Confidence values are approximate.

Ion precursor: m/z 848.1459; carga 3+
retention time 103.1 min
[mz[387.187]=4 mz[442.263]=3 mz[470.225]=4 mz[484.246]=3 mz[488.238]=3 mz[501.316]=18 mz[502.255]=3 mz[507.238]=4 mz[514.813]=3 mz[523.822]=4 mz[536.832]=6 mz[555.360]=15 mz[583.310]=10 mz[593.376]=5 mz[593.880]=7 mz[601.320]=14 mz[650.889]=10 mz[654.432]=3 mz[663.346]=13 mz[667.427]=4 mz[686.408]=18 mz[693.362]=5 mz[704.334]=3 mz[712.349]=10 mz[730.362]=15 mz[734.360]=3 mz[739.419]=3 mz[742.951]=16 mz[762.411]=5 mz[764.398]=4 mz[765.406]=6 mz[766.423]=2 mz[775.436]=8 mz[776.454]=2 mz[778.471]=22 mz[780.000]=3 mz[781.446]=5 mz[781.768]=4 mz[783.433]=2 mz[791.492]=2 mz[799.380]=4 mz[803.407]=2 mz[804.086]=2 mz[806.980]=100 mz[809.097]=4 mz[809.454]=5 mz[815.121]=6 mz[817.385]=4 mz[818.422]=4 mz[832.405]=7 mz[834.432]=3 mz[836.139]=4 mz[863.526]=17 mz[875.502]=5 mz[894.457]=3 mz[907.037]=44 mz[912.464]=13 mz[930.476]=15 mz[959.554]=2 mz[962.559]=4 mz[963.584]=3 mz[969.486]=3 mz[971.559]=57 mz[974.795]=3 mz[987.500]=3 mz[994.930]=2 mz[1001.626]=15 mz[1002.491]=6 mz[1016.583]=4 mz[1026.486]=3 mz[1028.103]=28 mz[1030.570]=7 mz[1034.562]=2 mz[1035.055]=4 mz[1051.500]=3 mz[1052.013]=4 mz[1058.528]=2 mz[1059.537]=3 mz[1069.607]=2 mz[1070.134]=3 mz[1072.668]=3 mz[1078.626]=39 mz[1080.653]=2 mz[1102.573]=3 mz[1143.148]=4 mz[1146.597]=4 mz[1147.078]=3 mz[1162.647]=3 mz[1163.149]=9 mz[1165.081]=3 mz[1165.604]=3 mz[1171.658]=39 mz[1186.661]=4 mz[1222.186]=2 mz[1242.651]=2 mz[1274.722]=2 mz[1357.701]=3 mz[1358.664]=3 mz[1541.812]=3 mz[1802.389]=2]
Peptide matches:
1) VTGETLESLGAIADLAPLHVPVAIR | 99%
PTMs: none | Chemical formula: C114H192N30O35 | Explained intensity: 74% | Backbone bonds with an ion: 19 of 24 | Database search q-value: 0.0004 | Measured neutral mass: 2541.416 Da
Peak labels:
mz,ion
387.187,b4
470.225,b5-H2O
488.238,b5
501.316,y9++
536.832,y10++
555.360,y5
583.310,b6-H2O
593.376,y11++
601.320,b6
650.889,y12++
654.432,y6
686.408,y13++
712.349,b7-H2O
730.362,b7
742.951,y14++
778.471,y15++
781.446,y23+++
791.492,y7
799.380,b8-H2O
806.980,y16++
815.121,y24+++
817.385,b8
863.526,y17++
907.037,y18++
912.464,b9-H2O
930.476,b9
962.559,y19-H2O++
969.486,b10-H2O
971.559,y19++
987.500,b10
1001.626,y9
1028.103,y20++
1058.528,b11
1059.537,b11 isotope
1072.668,y10
1078.626,y21++
1143.148,y22++
1162.647,y23-H2O++
1163.149,y23-NH3++
1171.658,y23++
1222.186,y24++
1242.651,b13
1541.812,b16

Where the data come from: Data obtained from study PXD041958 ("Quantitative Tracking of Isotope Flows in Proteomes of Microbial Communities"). Sample details: organism: acid mine drainage microbial community; material: biofilm; time: time point 0; setting: laboratory bioreactor, 40 °C, aerobic. Digestion of the proteins employed trypsin. Spectra were recorded on LTQ Orbitrap Velos using CID fragmentation.